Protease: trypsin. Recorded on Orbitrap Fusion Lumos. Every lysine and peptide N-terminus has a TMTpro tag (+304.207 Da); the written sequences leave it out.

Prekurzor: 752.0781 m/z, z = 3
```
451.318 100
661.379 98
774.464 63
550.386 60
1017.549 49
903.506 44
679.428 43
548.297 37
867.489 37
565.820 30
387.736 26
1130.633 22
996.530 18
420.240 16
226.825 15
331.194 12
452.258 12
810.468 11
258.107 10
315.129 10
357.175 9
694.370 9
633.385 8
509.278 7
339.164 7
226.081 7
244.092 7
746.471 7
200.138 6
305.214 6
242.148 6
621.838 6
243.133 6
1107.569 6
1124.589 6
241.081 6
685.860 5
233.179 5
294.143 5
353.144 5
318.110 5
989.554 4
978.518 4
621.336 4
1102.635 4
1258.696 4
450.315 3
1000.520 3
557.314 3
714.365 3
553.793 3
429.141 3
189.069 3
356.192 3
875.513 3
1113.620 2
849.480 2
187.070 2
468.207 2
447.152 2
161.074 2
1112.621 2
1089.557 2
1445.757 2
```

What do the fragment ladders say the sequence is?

The precursor has m/z 752.0781 and charge 3+, which gives a neutral mass of 2253.212 Da.

y series, read from the C-terminus, starting from water plus a proton (19.018):
y1 451.318: +432.300 = K(+304.21)
y2 550.386: +99.068 = V
y3 679.428: +129.042 = E
y4 810.468: +131.040 = M
y5 867.489: +57.021 = G
y6 996.530: +129.041 = E
y7 1124.589: +128.059 = Q
The gap from the last y ion to the whole peptide (MH+) is 1129.63, which corresponds to a stretch of undetermined residues

With a proton (1.007) as the starting point, the b ladder from the N-terminus reads:
b1 420.240: +419.233 = D with the terminal +304.21
b2 548.297: +128.057 = Q
b3 661.379: +113.082 = L/I
b4 774.464: +113.085 = L/I
b5 903.506: +129.042 = E
b6 1017.549: +114.043 = N
b7 1130.633: +113.084 = L/I
b8 1258.696: +128.063 = Q

The peptide in the match is DQLLENLQEGMEVK, at 2253.217 Da by calculation. The masses do not tell L from I, so that choice is not read from the ladders.

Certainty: confident
Ions assigned:
161.07	internal-GM-CO
187.07	internal-EG
189.07	internal-GM
226.08	internal-EN-H2O
242.15	internal-QL
243.13	internal-LE
244.09	internal-EN
258.11	internal-QE
305.21	intact tag
315.13	internal-QEG
318.11	internal-EGM
339.16	internal-LEN-H2O
356.19	internal-NLQ
357.18	internal-LEN
420.24	b1+
447.15	internal-EGME
451.32	y1+
548.30	b2+
550.39	y2+
553.79	y7-H2O++
633.39	a3+
661.38	b3+
679.43	y3+
746.47	a4+
774.46	b4+
810.47	y4+
849.48	y5-H2O+
867.49	y5+
875.51	a5+
903.51	b5+
978.52	y6-H2O+
989.55	a6+
996.53	y6+
1000.52	b6-NH3+
1017.55	b6+
1102.64	a7+
1107.57	y7-NH3+
1112.62	b7-H2O+
1113.62	b7-H2O+ 13C
1124.59	y7+
1130.63	b7+
1258.70	b8+